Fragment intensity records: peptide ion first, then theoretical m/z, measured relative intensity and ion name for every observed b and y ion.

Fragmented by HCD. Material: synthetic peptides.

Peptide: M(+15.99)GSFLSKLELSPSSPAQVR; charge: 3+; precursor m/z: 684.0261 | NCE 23
peak 175.119 20 <y1>
peak 205.064 122 <b2>
peak 285.672 41 <y5(2+)>
peak 292.096 61 <b3>
peak 329.188 20 <y6(2+)>
peak 421.230 1000 <y8(2+)>
peak 439.165 20 <b4>
peak 464.746 245 <y9(2+)>
peak 505.255 102 <b9(2+)>
peak 521.288 20 <y10(2+)>
peak 552.249 82 <b5>
peak 561.797 143 <b10(2+)>
peak 570.336 245 <y5>
peak 605.313 326 <b11(2+)>
peak 639.281 41 <b6>
peak 653.839 41 <b12(2+)>
peak 657.368 143 <y6>
peak 697.355 41 <b13(2+)>
peak 744.400 143 <y7>
peak 749.915 82 <y14(2+)>
peak 767.376 20 <b7>
peak 806.457 82 <y15(2+)>
peak 841.453 796 <y8>
peak 879.991 143 <y16(2+)>
peak 923.507 41 <y17(2+)>
peak 928.485 204 <y9>
peak 1009.502 122 <b9>
peak 1041.569 41 <y10>
peak 1122.586 102 <b10>
peak 1209.618 245 <b11>

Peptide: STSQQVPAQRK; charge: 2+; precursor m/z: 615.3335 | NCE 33
peak 147.113 60 <y1>
peak 189.087 80 <b2>
peak 303.214 30 <y2>
peak 477.778 40 <y8(2+)>
peak 502.310 40 <y4>
peak 521.294 70 <y9(2+)>
peak 532.236 80 <b5>
peak 599.362 1000 <y5>
peak 631.305 50 <b6>
peak 698.431 300 <y6>
peak 826.489 220 <y7>
peak 954.548 60 <y8>
peak 1041.580 60 <y9>

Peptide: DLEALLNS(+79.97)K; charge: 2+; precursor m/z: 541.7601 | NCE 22
peak 147.113 30 <y1>
peak 229.118 150 <b2>
peak 358.161 100 <b3>
peak 427.705 40 <y7(2+)>
peak 428.154 50 <y3>
peak 429.198 80 <b4>
peak 542.282 1000 <b5>
peak 654.322 100 <y5>
peak 725.359 170 <y6>
peak 854.402 170 <y7>

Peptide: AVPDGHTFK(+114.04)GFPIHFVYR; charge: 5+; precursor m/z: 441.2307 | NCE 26
peak 171.113 420 <b2>
peak 175.119 90 <y1>
peak 311.176 50 <y7(3+)>
peak 338.182 110 <y2>
peak 361.193 640 <y5(2+)>
peak 417.735 50 <y6(2+)>
peak 437.251 310 <y3>
peak 440.214 40 <b5>
peak 466.261 520 <y7(2+)>
peak 539.795 50 <y8(2+)>
peak 542.624 80 <y12(3+)>
peak 568.306 230 <y9(2+)>
peak 584.319 1000 <y4>
peak 588.311 80 <y13(3+)>
peak 607.318 90 <y14(3+)>
peak 645.660 520 <y15(3+)>
peak 689.375 240 <y10(2+)>
peak 721.378 570 <y5>
peak 762.909 80 <y11(2+)>
peak 813.433 70 <y12(2+)>
peak 834.462 90 <y6>
peak 931.515 230 <y7>
peak 1135.605 40 <y9>

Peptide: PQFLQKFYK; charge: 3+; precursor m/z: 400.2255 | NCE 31
peak 147.113 580 <y1>
peak 226.119 890 <b2>
peak 229.126 30 <y3(2+)>
peak 293.173 40 <y4(2+)>
peak 310.176 560 <y2>
peak 357.203 20 <y5(2+)>
peak 371.716 10 <b6(2+)>
peak 373.187 1000 <b3>
peak 413.745 70 <y6(2+)>
peak 445.250 60 <b7(2+)>
peak 457.245 620 <y3>
peak 486.271 370 <b4>
peak 487.279 240 <y7(2+)>
peak 526.782 20 <b8(2+)>
peak 551.308 70 <y8(2+)>
peak 585.340 370 <y4>
peak 614.330 100 <b5>
peak 713.398 210 <y5>
peak 742.425 50 <b6>
peak 826.482 180 <y6>
peak 973.551 40 <y7>

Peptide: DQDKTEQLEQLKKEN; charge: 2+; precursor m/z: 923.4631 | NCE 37
peak 133.061 520 <y1>
peak 244.093 850 <b2>
peak 262.103 60 <y2>
peak 359.120 410 <b3>
peak 390.198 1000 <y3>
peak 487.215 120 <b4>
peak 518.293 620 <y4>
peak 544.249 40 <b9(2+)>
peak 588.262 320 <b5>
peak 631.377 190 <y5>
peak 717.305 180 <b6>
peak 744.407 80 <y12(2+)>
peak 759.436 80 <y6>
peak 792.915 50 <b13(2+)>
peak 801.920 40 <y13(2+)>
peak 845.364 190 <b7>
peak 857.436 150 <b14(2+)>
peak 865.950 40 <y14(2+)>
peak 888.479 120 <y7>
peak 958.448 110 <b8>
peak 1001.563 80 <y8>
peak 1087.490 80 <b9>
peak 1215.549 80 <b10>
peak 1258.664 40 <y10>
peak 1328.633 40 <b11>
peak 1359.711 70 <y11>

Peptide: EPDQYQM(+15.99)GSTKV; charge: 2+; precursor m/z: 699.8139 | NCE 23
peak 118.086 40 <y1>
peak 246.181 490 <y2>
peak 347.229 380 <y3>
peak 434.261 200 <y4>
peak 470.188 50 <b4>
peak 491.282 670 <y5>
peak 529.253 160 <y9(2+)>
peak 586.766 150 <y10(2+)>
peak 633.251 70 <b5>
peak 635.293 210 <y11(2+)>
peak 638.318 830 <y6>
peak 641.274 70 <b11(2+)>
peak 766.376 1000 <y7>
peak 908.345 50 <b7>
peak 929.440 830 <y8>
peak 1057.498 90 <y9>
peak 1153.447 90 <b10>
peak 1172.525 110 <y10>

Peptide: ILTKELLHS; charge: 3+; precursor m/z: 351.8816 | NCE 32
peak 106.050 40 <y1>
peak 227.175 80 <b2>
peak 243.109 1000 <y2>
peak 356.193 240 <y3>
peak 363.711 200 <y6(2+)>
peak 414.235 210 <y7(2+)>
peak 456.318 70 <b4>
peak 469.277 200 <y4>
peak 470.777 50 <y8(2+)>
peak 585.361 190 <b5>
peak 598.320 530 <y5>
peak 698.445 40 <b6>
peak 726.414 270 <y6>
peak 827.462 170 <y7>